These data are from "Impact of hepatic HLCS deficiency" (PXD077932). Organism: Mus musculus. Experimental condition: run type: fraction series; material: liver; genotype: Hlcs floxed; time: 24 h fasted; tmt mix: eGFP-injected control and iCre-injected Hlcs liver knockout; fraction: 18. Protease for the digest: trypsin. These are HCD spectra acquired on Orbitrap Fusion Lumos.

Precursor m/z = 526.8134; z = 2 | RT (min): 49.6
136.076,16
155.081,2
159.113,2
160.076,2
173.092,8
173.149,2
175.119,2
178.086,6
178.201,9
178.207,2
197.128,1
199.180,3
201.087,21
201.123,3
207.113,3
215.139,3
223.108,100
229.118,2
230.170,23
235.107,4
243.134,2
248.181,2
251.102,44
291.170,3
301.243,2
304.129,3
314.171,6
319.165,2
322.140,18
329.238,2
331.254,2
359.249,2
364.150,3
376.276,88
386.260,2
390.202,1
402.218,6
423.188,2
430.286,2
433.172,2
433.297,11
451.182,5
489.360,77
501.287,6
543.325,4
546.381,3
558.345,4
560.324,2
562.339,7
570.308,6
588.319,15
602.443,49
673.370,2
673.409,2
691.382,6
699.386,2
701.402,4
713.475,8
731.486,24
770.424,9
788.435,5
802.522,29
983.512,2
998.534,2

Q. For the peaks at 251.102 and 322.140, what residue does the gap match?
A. Between the peaks lies a gap of 71.038, matching alanine (A), for which the residue mass is 71.037.

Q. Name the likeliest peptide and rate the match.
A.
  SYAELIK[TMT6plex] | 0.98

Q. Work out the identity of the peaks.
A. {"136.076": "immonium Y", "173.092": "internal-AE-CO", "201.087": "internal-AE", "207.113": "internal-YA-CO", "215.139": "internal-EL-CO", "223.108": "a2", "230.170": "tag ion", "235.107": "internal-YA", "243.134": "internal-EL", "251.102": "b2", "304.129": "b3-H2O", "314.171": "internal-AEL", "322.140": "b3", "359.249": "y1-NH3", "364.150": "internal-YAE", "376.276": "y1", "423.188": "a4", "433.172": "b4-H2O", "451.182": "b4", "489.360": "y2", "602.443": "y3", "713.475": "y4-H2O", "731.486": "y4", "802.522": "y5"}